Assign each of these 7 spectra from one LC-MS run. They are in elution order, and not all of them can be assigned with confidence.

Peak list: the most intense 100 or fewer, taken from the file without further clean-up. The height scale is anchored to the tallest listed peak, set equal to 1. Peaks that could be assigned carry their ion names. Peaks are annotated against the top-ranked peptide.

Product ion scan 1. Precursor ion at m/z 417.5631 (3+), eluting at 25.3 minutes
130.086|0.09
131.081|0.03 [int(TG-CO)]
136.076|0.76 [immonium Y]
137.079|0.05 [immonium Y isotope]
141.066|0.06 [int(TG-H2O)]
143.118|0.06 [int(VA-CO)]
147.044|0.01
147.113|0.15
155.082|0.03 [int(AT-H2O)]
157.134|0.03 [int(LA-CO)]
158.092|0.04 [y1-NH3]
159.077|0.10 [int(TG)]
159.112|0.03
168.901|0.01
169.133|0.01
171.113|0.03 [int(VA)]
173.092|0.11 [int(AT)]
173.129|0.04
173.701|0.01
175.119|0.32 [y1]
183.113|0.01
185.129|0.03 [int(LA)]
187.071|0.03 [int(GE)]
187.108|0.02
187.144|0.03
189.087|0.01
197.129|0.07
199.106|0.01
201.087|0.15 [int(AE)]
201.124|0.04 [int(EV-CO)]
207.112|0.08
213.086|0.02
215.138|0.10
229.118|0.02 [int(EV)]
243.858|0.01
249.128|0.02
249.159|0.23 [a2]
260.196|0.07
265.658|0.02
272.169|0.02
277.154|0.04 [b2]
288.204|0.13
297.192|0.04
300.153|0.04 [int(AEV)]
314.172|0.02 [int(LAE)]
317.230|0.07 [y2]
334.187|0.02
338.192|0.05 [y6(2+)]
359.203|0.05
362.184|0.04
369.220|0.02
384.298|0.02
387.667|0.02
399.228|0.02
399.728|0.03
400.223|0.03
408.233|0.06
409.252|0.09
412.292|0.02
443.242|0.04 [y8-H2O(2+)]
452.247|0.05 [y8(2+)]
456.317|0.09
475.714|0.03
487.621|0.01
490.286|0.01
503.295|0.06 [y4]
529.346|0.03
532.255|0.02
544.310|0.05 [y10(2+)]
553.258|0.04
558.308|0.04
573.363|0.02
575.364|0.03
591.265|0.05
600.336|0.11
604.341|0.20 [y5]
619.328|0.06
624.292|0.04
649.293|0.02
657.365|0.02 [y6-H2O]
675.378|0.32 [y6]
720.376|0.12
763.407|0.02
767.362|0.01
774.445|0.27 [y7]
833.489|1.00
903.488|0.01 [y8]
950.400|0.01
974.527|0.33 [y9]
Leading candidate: YLAEVATGEK[+14.0157]R (90%)

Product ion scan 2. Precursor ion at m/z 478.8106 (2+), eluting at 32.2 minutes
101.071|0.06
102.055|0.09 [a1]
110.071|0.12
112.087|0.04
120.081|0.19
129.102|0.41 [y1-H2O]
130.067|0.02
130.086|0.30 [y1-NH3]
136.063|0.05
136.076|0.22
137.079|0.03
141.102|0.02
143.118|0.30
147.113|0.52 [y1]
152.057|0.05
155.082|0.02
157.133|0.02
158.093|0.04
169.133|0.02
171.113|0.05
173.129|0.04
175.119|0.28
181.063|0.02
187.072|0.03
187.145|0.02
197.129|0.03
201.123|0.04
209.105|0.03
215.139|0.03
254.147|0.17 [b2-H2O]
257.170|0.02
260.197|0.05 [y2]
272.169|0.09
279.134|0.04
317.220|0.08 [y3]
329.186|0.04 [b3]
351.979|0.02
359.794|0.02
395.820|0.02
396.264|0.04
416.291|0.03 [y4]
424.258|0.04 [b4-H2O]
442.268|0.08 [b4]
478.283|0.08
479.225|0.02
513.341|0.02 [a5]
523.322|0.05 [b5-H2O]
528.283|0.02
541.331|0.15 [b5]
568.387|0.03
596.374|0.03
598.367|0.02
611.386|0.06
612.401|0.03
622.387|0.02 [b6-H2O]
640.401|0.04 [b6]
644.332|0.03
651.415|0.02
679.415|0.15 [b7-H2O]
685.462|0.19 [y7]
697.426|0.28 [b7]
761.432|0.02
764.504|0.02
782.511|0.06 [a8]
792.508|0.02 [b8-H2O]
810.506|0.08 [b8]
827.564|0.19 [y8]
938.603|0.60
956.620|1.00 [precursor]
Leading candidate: EK[+14.0157]GIVVGIK (80%) / E[+14.0157]KGIVVGIK (10%)

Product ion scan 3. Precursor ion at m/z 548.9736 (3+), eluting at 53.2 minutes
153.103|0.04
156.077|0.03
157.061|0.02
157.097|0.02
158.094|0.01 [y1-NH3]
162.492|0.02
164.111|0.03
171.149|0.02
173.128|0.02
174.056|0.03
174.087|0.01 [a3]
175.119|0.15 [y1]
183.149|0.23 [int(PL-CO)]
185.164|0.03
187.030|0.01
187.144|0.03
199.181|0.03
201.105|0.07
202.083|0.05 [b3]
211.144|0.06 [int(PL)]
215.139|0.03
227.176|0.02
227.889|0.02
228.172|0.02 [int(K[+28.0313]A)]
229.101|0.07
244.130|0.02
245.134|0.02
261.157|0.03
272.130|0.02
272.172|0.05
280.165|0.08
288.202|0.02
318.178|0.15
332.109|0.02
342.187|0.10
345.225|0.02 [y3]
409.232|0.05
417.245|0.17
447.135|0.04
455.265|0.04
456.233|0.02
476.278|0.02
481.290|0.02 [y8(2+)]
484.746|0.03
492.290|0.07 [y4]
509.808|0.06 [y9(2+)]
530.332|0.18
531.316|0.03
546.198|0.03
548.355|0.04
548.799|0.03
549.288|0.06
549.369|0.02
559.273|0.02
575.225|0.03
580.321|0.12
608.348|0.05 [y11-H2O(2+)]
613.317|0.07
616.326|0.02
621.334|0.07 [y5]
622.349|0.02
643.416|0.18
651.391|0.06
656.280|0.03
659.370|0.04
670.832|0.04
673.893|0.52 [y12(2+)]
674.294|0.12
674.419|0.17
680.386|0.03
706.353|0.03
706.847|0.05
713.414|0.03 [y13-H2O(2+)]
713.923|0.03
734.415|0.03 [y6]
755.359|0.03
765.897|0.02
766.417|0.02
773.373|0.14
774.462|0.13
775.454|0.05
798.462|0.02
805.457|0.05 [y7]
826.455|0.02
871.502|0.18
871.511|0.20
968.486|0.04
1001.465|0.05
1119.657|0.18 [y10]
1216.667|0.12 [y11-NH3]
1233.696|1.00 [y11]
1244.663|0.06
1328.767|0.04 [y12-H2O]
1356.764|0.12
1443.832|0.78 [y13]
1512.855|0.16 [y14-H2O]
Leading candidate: GGSPLNTGK[+28.0313]ALEFVAR (90%)

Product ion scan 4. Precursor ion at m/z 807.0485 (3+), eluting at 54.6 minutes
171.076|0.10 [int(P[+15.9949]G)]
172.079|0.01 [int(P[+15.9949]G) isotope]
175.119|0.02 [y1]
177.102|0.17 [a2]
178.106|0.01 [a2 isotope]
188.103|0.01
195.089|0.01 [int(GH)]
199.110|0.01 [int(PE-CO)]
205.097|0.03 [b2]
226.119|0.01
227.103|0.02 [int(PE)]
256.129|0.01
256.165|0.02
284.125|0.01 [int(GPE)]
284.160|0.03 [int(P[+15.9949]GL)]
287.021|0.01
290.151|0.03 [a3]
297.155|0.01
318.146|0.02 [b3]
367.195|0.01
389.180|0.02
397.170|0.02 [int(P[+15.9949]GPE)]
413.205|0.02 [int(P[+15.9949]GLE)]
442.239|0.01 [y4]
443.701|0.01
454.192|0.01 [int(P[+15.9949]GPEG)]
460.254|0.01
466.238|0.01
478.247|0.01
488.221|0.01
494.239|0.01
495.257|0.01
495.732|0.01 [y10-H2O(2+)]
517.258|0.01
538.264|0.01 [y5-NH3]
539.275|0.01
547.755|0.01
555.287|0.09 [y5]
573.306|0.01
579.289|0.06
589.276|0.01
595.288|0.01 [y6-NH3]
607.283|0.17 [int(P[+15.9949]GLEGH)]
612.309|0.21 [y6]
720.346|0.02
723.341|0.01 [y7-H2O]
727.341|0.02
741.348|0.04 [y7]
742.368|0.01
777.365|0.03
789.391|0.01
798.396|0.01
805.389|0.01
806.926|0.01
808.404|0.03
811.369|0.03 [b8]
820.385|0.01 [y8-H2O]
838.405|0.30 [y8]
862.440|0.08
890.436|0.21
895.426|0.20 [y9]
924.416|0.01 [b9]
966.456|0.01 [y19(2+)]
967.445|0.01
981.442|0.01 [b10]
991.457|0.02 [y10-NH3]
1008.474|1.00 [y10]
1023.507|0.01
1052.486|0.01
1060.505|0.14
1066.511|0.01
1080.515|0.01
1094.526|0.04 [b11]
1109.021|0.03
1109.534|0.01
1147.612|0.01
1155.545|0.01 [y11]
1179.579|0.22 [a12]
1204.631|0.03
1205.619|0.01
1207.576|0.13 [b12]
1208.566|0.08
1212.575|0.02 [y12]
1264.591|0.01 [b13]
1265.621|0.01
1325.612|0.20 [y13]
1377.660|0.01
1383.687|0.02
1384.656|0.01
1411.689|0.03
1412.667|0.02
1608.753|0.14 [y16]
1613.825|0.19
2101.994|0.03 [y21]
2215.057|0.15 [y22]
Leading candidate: GFP[+15.9949]GLEGHP[+15.9949]GLP[+15.9949]GFP[+15.9949]GPEGP[+15.9949]P[+15.9949]GPR (35%) / GFP[+15.9949]GLEGHP[+15.9949]GLP[+15.9949]GFP[+15.9949]GPEGPP[+15.9949]GP[+15.9949]R (35%)

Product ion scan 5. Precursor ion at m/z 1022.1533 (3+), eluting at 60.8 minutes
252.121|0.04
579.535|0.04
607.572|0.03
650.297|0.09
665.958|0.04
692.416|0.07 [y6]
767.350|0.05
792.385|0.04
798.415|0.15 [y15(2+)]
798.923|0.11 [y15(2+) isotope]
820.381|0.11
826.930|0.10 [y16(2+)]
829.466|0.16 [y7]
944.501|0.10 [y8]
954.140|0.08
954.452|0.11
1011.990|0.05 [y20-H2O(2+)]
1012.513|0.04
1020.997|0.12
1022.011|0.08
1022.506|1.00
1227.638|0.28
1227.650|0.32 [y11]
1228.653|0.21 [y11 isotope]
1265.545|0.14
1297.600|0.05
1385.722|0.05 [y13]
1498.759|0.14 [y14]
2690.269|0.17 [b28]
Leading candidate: GFP[+15.9949]GPP[+15.9949]GPDGLP[+15.9949]GSMGPP[+15.9949]GTPSVDHGFLVTR (30%)

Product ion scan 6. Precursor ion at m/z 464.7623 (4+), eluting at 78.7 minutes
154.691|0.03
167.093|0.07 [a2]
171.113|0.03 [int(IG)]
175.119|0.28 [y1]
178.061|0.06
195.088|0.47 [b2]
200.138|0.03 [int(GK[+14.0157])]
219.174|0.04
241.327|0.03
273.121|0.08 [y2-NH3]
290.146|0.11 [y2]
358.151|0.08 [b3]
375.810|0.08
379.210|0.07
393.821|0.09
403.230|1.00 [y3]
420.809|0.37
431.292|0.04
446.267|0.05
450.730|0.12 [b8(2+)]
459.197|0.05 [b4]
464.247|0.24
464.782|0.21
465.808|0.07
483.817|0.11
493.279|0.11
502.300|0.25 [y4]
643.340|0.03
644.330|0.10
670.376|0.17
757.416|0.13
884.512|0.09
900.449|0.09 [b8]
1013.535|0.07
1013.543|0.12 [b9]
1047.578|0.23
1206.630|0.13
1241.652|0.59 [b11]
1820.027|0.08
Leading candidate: GHYTIGK[+14.0157]EIIDLVLDR (65%) / GHYTIGKE[+14.0157]IIDLVLDR (25%)

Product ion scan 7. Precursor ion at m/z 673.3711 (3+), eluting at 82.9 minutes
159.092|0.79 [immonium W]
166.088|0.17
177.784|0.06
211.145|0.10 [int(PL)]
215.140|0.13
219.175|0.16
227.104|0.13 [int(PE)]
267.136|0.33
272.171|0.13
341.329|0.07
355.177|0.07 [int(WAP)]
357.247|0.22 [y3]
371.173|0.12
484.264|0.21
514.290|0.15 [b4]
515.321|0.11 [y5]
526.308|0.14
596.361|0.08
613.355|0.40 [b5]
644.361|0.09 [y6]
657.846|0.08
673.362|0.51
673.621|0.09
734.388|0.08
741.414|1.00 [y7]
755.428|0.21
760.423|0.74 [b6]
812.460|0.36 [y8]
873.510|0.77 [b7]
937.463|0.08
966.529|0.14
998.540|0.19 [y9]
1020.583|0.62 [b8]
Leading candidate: K[+14.0157]E[+14.0157]DLVFIFWAPESAPLK (45%) / K[+14.0157]ED[+14.0157]LVFIFWAPESAPLK (35%) / KE[+14.0157]D[+14.0157]LVFIFWAPESAPLK (10%)

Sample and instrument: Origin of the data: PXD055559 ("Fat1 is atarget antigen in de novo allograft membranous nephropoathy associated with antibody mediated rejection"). The material is from Homo sapiens. Recorded for this sample: material: kidney allograft glomeruli (laser-microdissected, FFPE). For digestion, trypsin was used. Acquisition was done on Q Exactive.